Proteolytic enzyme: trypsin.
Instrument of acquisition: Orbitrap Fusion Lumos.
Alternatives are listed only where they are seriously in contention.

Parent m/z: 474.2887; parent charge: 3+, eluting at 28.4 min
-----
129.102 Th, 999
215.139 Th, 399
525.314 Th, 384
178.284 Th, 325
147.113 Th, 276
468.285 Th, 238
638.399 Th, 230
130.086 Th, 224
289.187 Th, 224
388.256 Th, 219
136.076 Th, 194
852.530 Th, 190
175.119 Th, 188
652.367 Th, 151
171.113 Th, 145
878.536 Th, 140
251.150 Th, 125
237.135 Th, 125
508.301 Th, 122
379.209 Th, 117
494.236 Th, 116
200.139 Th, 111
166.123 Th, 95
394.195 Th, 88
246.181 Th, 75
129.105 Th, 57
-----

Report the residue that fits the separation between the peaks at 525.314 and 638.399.
Measured gap 113.085 versus residue mass 113.084: a match to leucine or isoleucine (L/I).

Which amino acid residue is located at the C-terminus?
It is lysine (K).

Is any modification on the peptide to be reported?
Negative.

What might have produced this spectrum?
* EIKPTTILHVAAK (very strong, 99%)

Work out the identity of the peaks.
[(129.102, "y1-H2O"), (130.086, "y1-NH3"), (147.113, "y1"), (171.113, "VA internal"), (200.139, "y2-H2O"), (215.139, "a2"), (237.135, "HV internal"), (251.150, "LH internal"), (289.187, "y3"), (379.209, "HVAA internal"), (388.256, "y4"), (468.285, "b4"), (508.301, "b9-H2O(2+)"), (525.314, "y5"), (638.399, "y6"), (652.367, "b6-H2O"), (852.530, "y8"), (878.536, "b8-H2O")]

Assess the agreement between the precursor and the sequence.
The theoretical value, m/z 474.2889, yields a relative error of -0.5 ppm.